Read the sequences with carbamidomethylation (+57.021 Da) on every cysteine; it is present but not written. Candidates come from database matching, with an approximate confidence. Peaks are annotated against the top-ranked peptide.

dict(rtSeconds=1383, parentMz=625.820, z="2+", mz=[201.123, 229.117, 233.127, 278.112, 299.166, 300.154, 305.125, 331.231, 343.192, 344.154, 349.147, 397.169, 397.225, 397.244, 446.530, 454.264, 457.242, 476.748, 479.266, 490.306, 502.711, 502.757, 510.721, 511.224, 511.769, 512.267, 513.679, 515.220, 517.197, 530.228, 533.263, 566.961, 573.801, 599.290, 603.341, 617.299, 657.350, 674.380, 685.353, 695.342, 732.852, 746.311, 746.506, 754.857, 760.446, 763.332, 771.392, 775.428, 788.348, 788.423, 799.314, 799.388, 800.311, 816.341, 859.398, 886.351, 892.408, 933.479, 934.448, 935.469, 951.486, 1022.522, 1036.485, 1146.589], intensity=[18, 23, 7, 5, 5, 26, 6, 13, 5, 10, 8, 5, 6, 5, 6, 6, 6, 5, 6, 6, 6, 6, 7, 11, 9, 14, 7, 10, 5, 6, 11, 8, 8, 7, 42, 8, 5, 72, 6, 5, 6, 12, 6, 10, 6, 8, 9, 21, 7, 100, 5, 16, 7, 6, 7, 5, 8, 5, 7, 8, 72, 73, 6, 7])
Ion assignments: 788.423 is y8, 1022.522 is y10, 951.486 is y9, 674.380 is y7, 603.341 is y6, 300.154 is b3, 229.117 is b2, 201.123 is a2, 331.231 is y3, 344.154 is int ANAS, 771.392 is y8-NH3, 511.769 is y10++, 349.147 is int AYN, 502.757 is y10-H2O++, 816.341 is b8-NH3, 278.112 is int YN, 657.350 is y7-NH3, 933.479 is y9-H2O
Putative peptide: DIAYNANASAIK (99%)
Mods: none
Elemental formula: C54H87N15O19
Cleavages seen: 6 of 11
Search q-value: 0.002
Protein match: Major tail protein (19, Q9B0A2)
Observed mass: 1249.625 Da
Specificity: one end was not made by the enzyme

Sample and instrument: The sample was obtained from Mycobacterium phage Bxb1. Sample conditions: material: purified phage particles; extract: SDS lysate, S-trap tryptic digest. Proteolysis was carried out with trypsin. What were the spectra measured on? timsTOF Pro 2.